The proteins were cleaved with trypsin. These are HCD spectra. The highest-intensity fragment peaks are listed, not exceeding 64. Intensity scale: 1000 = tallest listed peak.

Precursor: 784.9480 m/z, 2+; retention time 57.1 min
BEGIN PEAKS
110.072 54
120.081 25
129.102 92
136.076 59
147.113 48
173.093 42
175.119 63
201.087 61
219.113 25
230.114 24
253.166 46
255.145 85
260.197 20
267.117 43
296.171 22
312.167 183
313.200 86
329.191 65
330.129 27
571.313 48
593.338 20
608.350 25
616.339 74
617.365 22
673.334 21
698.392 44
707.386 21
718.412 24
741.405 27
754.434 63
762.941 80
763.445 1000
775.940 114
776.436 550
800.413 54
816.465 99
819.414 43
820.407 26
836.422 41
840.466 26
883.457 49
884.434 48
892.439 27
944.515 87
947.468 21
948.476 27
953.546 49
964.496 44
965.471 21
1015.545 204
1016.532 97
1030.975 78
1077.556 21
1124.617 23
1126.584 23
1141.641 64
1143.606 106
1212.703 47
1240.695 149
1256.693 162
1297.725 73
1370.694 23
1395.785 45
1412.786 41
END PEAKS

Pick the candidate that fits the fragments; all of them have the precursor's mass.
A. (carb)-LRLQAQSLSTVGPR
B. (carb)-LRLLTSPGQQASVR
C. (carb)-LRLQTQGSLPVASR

A - (carb)-LRLQAQSLSTVGPR.

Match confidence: 0.99
Peak assignments: a1+ at 129.102 | y1+ at 175.119 | y2-NH3+ at 255.145 | b2-NH3+ at 296.171 | y3-NH3+ at 312.167 | b2+ at 313.200 | y3+ at 329.191 | b10++ at 571.313 | b5-NH3+ at 608.350 | y6+ at 616.339 | y13-NH3++ at 698.392 | precursor-H2O++ at 775.940 | precursor-NH3++ at 776.436 | y8+ at 816.465 | b7+ at 840.466 | y9+ at 944.515 | b8+ at 953.546 | y10+ at 1015.545 | b10-NH3+ at 1124.617 | y11-NH3+ at 1126.584 | b10+ at 1141.641 | y11+ at 1143.606 | a11+ at 1212.703 | b11+ at 1240.695 | y12+ at 1256.693 | b12+ at 1297.725 | y13-NH3+ at 1395.785 | y13+ at 1412.786